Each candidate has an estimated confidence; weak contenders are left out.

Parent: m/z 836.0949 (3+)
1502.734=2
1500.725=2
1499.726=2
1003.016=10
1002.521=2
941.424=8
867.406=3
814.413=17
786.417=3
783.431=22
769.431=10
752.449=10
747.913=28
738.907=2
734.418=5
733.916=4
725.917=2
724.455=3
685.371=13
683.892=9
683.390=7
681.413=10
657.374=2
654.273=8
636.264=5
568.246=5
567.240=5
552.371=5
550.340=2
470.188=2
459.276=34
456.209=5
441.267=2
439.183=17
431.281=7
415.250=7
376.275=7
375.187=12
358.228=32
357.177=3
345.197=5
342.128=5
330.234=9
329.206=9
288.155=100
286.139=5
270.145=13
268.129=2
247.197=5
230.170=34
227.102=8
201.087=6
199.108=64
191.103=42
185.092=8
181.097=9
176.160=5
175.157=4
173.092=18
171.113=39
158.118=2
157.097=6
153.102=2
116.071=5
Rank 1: [TMT6plex]-QTPEEPPK[TMT6plex]EAPPEDQSPTA 99%
PTMs: a TMT 6/10/11-plex tag on the N-terminus and a TMT 6/10/11-plex tag on K8 | Formula: C103[13C]8H174N24[15N]2O39 | Share of listed intensity explained: 85% | Cleavages seen: 11 of 18 | Peptide ends: one end was not made by the enzyme | Order taken from the database: P3-E4, P6-K8, P11-D14, T18-A19
Interpreted peaks: 157.097 SP-CO internal; 171.113 TP-CO internal; 173.092 y2-H2O; 181.097 TP-H2O internal; 185.092 SP internal; 191.103 y2; 199.108 TP internal; 201.087 EA internal; 227.102 PE internal; 230.170 intact tag; 268.129 SPT-H2O internal; 270.145 y3-H2O; 286.139 SPT internal; 288.155 y3; 330.234 a1; 342.128 PED internal; 357.177 y4-H2O; 358.228 b1; 375.187 y4; 431.281 a2; 439.183 PPED internal; 441.267 b2-H2O; 459.276 b2; 470.188 PEDQ internal; 552.371 PPK[TMT6plex] internal; 567.240 PPEDQ internal; 654.273 PPEDQS internal; 657.374 a4; 681.413 EPPK[TMT6plex] internal; 683.390 b8++; 683.892 b8++ M+1; 685.371 b4; 738.907 b9-H2O++; 747.913 b9++; 752.449 PPK[TMT6plex]EA internal; 783.431 b10++; 786.417 a5; 814.413 b5; 941.424 y9; 1002.521 b14++

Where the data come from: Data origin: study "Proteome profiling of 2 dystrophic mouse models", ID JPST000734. The sample derives from Mus musculus. Protein digestion was performed with trypsin. Note that the data were acquired on Q Exactive with HCD fragmentation.